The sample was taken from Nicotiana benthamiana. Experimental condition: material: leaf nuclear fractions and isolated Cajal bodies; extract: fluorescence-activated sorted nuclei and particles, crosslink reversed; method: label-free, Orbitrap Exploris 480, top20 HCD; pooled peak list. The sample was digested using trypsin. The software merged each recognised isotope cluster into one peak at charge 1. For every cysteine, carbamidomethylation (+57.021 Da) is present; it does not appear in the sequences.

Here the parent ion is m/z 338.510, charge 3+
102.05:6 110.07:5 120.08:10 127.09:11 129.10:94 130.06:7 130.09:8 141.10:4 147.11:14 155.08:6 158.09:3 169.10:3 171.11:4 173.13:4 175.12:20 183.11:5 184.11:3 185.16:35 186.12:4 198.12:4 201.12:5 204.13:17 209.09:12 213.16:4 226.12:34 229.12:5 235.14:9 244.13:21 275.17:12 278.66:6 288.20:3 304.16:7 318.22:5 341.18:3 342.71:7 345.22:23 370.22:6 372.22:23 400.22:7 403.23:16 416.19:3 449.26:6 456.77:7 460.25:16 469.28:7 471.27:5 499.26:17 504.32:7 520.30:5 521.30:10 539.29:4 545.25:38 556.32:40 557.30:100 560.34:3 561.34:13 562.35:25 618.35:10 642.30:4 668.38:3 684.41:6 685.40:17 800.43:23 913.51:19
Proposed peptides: {"SRWDPPAGK": 0.99}
PTMs: none | Explained intensity: 27%
Peak annotations: 129.10 = y(1)-H2O; 545.25 = b(4); 372.22 = y(4); 204.13 = y(2); 147.11 = y(1); 275.17 = y(3); 235.14 = y(5)^2; 130.09 = y(1)-NH3; 469.28 = y(5); 642.30 = b(5); 186.12 = y(2)-H2O